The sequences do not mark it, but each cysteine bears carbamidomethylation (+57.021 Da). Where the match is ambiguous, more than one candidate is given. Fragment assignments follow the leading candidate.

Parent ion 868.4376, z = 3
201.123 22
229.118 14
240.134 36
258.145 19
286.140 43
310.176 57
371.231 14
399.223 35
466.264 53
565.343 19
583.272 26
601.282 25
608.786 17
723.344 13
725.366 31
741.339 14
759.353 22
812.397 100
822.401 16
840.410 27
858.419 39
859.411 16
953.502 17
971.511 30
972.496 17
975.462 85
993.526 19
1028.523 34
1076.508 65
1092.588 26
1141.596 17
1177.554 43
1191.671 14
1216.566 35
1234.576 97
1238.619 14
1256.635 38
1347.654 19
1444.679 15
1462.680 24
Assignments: 310.176 y2 +YK | 466.264 y4 +GV | 725.366 y6 +CV | 812.397 y7 +S | 975.462 y8 +Y | 1076.508 y9 +T | 1177.554 y10 +T | 1234.576 y11 +G | 1347.654 y12 +L | 1462.680 y13 +D | 258.145 b2 +EK | 601.282 b5 +DEV | 759.353 b7 +GT | 858.419 b8 +V | 971.511 b9 +I | 1028.523 b10 +G | 1141.596 b11 +I | 1256.635 b12 +D | 1216.566 y11-H2O | 608.786 y11-H2O^2+ | 1444.679 y13-H2O | 240.134 b2-H2O | 583.272 b5-H2O | 741.339 b7-H2O | 840.410 b8-H2O | 953.502 b9-H2O | 1238.619 b12-H2O | 201.123 int. TV | 229.118 int. EV | 286.140 int. EVG | 371.231 int. GTVI | 399.223 int. IGID
Possible identities: {"EKDEVGTVIGIDLGTTYSCVGVYK": 0.99}
Molecular formula: C114H183N27O40S
Monoisotopic mass: 2602.2836 Da
Precursor error: +2.8 ppm
Bond coverage: 16 of 23
Protein match: Endoplasmic reticulum chaperone BIP (PSYICH_LOCUS7878, A0A9P0CZ49)
Residues: 25-48
Precursor neutral mass: 2602.291 Da
Residues the ladder does not order: E1-K2, D3-V5, G6-T7, C19-V20, G21-V22, Y23-K24

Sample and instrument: Sample source (organism): Psylliodes chrysocephalus. Sample conditions: material: whole body, adult females (pool of 4). The enzyme used for digestion was trypsin. Peptides were fragmented with HCD and the spectra were recorded on Q Exactive.